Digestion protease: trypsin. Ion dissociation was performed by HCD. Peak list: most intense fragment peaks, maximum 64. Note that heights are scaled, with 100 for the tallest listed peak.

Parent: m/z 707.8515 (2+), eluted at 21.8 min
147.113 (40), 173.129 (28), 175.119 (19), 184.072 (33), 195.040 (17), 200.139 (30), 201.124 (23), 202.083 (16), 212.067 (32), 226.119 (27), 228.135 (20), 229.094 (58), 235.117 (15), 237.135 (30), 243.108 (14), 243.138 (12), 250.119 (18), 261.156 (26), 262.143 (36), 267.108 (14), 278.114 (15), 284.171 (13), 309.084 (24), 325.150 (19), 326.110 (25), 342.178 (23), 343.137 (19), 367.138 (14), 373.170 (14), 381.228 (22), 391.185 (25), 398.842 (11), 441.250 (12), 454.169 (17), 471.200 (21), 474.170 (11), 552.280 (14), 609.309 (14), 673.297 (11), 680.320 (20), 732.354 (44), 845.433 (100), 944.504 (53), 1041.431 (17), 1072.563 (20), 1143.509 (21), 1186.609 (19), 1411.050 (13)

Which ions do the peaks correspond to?
m/z 147.113: y1
m/z 262.143: y2
m/z 391.185: y3
m/z 732.354: y6
m/z 845.433: y7
m/z 944.504: y8
m/z 1072.563: y9
m/z 1186.609: y10
m/z 229.094: b2
m/z 343.137: b3
m/z 471.200: b4
m/z 373.170: y3-H2O
m/z 212.067: b2-NH3
m/z 326.110: b3-NH3
m/z 454.169: b4-NH3
m/z 200.139: int. QV-CO
m/z 228.135: int. QV
m/z 243.108: int. NQ
m/z 342.178: int. NQV
m/z 441.250: int. VLNN

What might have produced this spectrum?
#1 NNNQVLNNIEDK	0.99